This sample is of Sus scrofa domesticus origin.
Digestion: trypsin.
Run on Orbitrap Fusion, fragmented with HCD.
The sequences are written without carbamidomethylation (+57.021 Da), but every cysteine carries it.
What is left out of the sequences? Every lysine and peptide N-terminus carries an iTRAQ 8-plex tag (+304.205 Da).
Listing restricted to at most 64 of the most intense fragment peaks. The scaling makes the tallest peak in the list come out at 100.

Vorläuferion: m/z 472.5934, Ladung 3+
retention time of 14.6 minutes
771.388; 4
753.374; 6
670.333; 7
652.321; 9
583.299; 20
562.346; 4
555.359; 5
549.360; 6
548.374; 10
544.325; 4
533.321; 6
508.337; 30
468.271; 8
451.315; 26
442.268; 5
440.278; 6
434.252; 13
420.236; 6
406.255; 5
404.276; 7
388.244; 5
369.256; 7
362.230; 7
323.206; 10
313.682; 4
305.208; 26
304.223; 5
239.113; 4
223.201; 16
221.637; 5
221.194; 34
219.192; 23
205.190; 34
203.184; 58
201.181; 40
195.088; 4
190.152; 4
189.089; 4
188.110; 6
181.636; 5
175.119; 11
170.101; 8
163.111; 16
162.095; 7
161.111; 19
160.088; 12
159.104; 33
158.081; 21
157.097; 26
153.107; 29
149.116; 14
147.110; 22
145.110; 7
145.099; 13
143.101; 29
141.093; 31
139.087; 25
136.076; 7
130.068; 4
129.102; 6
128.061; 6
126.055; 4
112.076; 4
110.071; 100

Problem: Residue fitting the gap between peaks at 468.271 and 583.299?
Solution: The gap equals 115.028 and corresponds to aspartate (D), which has a residue mass of 115.027.

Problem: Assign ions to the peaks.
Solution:
* 110.071 = imm. H
* 136.076 = imm. Y
* 323.206 = y3²⁺
* 440.278 = a1
* 451.315 = y1
* 468.271 = b1
* 508.337 = y2
* 583.299 = b2
* 652.321 = b3-H2O
* 670.333 = b3
* 753.374 = b4-H2O
* 771.388 = b4

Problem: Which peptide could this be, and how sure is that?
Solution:
- YDSTHGK (confidence 0.99)